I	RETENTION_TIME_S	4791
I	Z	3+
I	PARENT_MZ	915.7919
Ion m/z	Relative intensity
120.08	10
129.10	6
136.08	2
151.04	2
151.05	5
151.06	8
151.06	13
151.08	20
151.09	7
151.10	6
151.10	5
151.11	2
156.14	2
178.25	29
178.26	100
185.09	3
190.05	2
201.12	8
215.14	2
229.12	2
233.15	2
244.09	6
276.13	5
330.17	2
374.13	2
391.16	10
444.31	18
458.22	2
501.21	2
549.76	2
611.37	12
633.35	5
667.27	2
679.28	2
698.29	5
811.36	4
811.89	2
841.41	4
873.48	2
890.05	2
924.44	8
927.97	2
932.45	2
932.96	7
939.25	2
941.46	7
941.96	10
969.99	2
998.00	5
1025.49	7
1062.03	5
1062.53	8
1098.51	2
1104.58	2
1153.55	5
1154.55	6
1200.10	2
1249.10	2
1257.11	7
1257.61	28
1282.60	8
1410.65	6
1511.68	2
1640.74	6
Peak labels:
120.08: immonium F
185.09: b2
215.14: y2-H2O
233.15: y2
330.17: y3-H2O
391.16: internal FQD
458.22: y4-H2O
811.36: b7
924.44: b8
932.45: b16-H2O++
932.96: b16-NH3++
941.46: b16++
941.96: b16++ 13C
998.00: b17++
1025.49: b9
1062.03: b18++
1062.53: b18++ 13C
1153.55: b10
1154.55: b10 13C
1257.11: b21++
1282.60: b11
1410.65: b12
1511.68: b13
1640.74: b14
Suggested sequence: [Acetyl]-AAPEERDLTQEQTEKLLQFQDLT
Certainty: very strong
Precursor mass error: +1.2 ppm
Share of listed intensity explained: 29%
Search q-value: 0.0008
Source protein: FAS-associated factor 2 (FAF2, Q96CS3)
Residues: 2-24
Species: Homo sapiens
Precursor neutral mass: 2744.354 Da
Residues whose order the peaks leave open: A1-A2, P3-D7, K15-L16, F19-D21, L22-T23

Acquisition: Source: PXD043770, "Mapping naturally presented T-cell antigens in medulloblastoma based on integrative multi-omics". The biological material was derived from Homo sapiens. Conditions of this sample: material: brain tumor tissue; clinical group: medulloblastoma; extract: HLA class II immunoprecipitation (Tü39 and L243). Prep note: protease digestion skipped. Spectra were recorded on Orbitrap Fusion Lumos using HCD fragmentation.